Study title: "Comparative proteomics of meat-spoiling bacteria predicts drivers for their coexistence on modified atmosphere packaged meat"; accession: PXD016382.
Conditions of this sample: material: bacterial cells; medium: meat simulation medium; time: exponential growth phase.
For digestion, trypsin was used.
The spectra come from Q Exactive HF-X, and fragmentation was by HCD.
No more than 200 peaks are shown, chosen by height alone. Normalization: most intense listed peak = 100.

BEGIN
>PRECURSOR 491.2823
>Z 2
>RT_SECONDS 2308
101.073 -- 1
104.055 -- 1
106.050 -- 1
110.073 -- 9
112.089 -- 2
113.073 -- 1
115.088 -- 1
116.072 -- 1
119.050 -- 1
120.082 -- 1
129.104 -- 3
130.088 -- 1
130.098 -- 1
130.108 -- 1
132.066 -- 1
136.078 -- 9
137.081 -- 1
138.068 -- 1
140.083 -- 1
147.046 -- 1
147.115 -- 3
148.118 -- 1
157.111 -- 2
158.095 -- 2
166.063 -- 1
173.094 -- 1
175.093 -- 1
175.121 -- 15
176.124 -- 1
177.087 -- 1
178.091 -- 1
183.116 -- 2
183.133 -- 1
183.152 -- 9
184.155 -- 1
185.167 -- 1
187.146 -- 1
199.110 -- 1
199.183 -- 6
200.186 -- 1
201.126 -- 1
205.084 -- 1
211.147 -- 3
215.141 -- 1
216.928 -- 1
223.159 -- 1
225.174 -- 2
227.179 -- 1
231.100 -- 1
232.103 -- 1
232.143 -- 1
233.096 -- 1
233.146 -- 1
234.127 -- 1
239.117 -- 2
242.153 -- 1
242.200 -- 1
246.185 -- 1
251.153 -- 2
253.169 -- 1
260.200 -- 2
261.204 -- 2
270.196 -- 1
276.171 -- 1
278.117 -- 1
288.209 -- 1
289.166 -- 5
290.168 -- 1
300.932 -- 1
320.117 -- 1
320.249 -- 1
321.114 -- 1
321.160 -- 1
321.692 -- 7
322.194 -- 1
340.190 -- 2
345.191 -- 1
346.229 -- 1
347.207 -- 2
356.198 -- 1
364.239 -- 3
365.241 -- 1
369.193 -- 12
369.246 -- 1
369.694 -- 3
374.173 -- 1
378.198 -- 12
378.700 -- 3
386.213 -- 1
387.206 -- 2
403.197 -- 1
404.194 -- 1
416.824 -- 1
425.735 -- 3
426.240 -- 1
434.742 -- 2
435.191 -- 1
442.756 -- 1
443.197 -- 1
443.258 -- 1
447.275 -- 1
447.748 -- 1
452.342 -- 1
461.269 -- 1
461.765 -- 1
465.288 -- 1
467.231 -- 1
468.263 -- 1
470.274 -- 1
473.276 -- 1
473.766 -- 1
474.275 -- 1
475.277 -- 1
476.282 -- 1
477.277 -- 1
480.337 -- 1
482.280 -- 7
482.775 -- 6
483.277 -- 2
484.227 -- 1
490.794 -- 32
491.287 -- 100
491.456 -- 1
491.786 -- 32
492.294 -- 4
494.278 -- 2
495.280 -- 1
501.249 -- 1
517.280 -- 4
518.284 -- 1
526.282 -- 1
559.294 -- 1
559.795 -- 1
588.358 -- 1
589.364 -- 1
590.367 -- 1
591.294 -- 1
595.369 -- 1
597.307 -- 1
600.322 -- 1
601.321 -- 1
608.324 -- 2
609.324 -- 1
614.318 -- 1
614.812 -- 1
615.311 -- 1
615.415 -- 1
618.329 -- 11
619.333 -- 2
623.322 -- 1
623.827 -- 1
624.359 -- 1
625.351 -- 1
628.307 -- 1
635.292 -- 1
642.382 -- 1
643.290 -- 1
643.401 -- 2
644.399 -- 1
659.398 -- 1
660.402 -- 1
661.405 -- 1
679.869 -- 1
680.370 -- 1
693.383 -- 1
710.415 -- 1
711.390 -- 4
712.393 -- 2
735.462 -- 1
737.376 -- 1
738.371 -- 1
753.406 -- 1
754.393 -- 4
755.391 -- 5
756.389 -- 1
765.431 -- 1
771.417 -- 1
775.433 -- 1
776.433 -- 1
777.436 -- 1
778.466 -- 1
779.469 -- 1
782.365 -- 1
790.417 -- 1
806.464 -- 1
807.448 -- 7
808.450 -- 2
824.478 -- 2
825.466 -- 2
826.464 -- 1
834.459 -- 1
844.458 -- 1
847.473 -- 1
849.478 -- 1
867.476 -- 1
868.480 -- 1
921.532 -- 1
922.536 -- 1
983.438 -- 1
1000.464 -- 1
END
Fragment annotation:
ion	m/z
immonium H	110.073
immonium R-NH3	112.089
y1-H2O	157.111
y1-NH3	158.095
y1	175.121
y1 iso1	176.124
internal TI-CO	187.146
a2	199.183
a2 iso1	200.186
internal TI	215.141
internal LH-CO	223.159
b2	227.179
y2	232.143
y2 iso1	233.146
internal HT	239.117
internal LH	251.153
y3	289.166
y3 iso1	290.168
b3-H2O	346.229
b6²⁺	347.207
b3	364.239
b3 iso1	365.241
y7-H2O²⁺	369.193
y7-H2O²⁺ iso1	369.694
y7²⁺	378.198
y7²⁺ iso1	378.700
y4	404.194
y8-H2O²⁺	425.735
y8-H2O²⁺ iso1	426.240
y8²⁺	434.742
b4-H2O	447.275
b4	465.288
internal HTID	467.231
parent-H2O²⁺	482.280
parent-NH3²⁺	482.775
parent-NH3²⁺ iso1	483.277
parent²⁺	491.287
parent²⁺ iso1	491.786
y5	517.280
y5 iso1	518.284
y6-H2O	600.322
y6-H2O iso1	601.321
y6	618.329
y6 iso1	619.333
y7-H2O	737.376
y7	755.391
y7 iso1	756.389
b8	807.448
b8 iso1	808.450
Assignment: ILHTIDGGR
P(correct): 0.99
Chemical formula: C42H72N14O13
Calculated mass: 980.5403 Da
Error: +9.9 ppm
Explained intensity: 60%
Peptide ends: one end was not made by the enzyme
Stretches of unproven order: none